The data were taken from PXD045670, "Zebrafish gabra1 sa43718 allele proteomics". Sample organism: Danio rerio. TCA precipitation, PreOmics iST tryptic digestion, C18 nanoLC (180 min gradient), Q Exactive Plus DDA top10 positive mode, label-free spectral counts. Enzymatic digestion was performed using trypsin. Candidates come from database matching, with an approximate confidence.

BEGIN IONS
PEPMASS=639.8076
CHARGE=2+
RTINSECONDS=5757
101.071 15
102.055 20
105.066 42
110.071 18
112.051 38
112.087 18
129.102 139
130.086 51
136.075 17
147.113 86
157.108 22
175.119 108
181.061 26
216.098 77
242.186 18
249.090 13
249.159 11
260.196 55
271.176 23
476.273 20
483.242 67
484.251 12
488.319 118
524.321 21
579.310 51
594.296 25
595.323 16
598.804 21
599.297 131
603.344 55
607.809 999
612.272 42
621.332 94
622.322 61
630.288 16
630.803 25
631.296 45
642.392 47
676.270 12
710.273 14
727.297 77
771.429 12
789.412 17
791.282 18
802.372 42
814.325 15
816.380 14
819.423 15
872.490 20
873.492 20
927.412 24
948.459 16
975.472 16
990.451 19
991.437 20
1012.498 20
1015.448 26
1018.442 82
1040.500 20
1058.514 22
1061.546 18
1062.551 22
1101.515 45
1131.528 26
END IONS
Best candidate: RM(+15.99)GEADDSLLR (prob. 0.90)
Modified residues: oxidation on M2
Monoisotopic mass: 1277.6034 Da
Precursor mass error: -2.2 ppm
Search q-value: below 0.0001
Species: Danio rerio
Order not shown by the fragments: R1-M2, G3-E4, A5-D6, S8-L10
Assignments:
102.055 → E immonium
112.087 → R-NH3 immonium
157.108 → y1-H2O
175.119 → y1
271.176 → y2-NH3
488.319 → y4
603.344 → y5
607.809 → parent-CH4SO++
612.272 → b6-CH4SO
630.803 → parent-H2O++
631.296 → parent-NH3++
676.270 → b6
727.297 → b7-CH4SO
789.412 → y7
927.412 → b9-CH4SO
975.472 → y9
1040.500 → b10-CH4SO
1058.514 → y10-CH4SO
Another precursor seems to contribute: SDQSRLDSELK, 2+, precursor 639.32. Ions: y1 147.113, y2 260.196, y4 476.273, b7 802.372, b9 1018.442, b10 1131.528